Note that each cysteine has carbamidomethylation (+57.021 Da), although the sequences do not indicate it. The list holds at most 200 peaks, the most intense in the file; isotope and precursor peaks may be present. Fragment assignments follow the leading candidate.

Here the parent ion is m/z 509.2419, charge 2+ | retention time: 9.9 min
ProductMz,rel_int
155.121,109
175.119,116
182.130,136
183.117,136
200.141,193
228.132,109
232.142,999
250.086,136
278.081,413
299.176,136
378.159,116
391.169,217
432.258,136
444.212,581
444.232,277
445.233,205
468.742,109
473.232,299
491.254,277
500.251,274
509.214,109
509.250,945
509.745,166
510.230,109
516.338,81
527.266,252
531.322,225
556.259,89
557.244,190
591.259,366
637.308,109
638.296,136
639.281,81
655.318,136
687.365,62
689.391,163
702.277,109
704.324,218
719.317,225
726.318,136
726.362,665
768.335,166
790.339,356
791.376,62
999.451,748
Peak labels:
ion	m/z
y1	175.119
y2	232.142
y4	444.212
y5	591.259
y6	719.317
y7	790.339
b2	228.132
b3	299.176
y6-CH4SO	655.318
y6-NH3	702.277
b5-H2O	556.259
b5-NH3	557.244
b7-H2O	768.335
a2	200.141
Likeliest peptide: QVAQM[Oxidation]PDGR (high)
Error: -1.7 ppm
Bond coverage: 6 of 8
Measured neutral mass: 1016.469 Da
Order taken from the database: Q1-V2, P6-D7

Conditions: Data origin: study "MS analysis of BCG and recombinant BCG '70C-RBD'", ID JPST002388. Experimental condition: organism: Mycobacterium bovis BCG; medium: Sauton medium; extract: SDS-PAGE gel band, in-gel trypsin digest. The peptides result from digestion with trypsin. Acquisition was done on TripleTOF 5600.